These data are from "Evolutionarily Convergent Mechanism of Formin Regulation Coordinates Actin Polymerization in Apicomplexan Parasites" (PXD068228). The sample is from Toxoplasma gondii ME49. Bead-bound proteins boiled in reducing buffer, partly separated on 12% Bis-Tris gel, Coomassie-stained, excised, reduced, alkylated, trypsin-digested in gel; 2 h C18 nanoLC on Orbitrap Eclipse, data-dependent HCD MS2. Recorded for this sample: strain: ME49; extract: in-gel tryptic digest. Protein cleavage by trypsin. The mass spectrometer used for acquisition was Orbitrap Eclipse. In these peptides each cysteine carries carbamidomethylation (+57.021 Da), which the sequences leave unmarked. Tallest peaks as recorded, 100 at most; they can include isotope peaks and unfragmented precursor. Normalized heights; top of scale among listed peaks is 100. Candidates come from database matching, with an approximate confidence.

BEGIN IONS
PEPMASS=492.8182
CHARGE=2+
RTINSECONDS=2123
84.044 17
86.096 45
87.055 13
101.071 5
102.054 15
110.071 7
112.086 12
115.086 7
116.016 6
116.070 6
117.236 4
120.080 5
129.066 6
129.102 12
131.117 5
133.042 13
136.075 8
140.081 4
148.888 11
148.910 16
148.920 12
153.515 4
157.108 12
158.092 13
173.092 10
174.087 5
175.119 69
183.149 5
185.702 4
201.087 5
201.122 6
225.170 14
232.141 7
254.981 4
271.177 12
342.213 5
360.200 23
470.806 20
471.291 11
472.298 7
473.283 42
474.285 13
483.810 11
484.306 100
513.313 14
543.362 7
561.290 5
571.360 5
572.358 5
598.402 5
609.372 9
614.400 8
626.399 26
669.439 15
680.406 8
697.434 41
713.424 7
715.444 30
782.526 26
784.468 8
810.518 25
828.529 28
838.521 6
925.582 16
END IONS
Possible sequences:
  RLTAALALR	very strong, 99%
Modifications: none
Monoisotopic mass: 983.6240 Da
Share of listed intensity explained: 57%
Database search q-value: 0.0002
From protein: K Homology domain-containing protein (TGME49_209210, S8FEY2)
Residues: 411-419
Neutral mass: 983.622 Da
Residues the ladder does not order: none
Peak labels: 86.096 [immonium L/I] | 112.086 [immonium R-NH3] | 157.108 [y1-H2O] | 158.092 [y1-NH3] | 173.092 [internal-TA] | 175.119 [y1] | 271.177 [y2-NH3] | 342.213 [y3-NH3] | 483.810 [precursor-H2O^2+] | 484.306 [precursor-NH3^2+] | 513.313 [b5] | 543.362 [y5] | 598.402 [a6] | 609.372 [b6-NH3] | 614.400 [y6] | 626.399 [b6] | 669.439 [a7] | 680.406 [b7-NH3] | 697.434 [b7] | 715.444 [y7] | 782.526 [a8] | 810.518 [b8] | 828.529 [y8]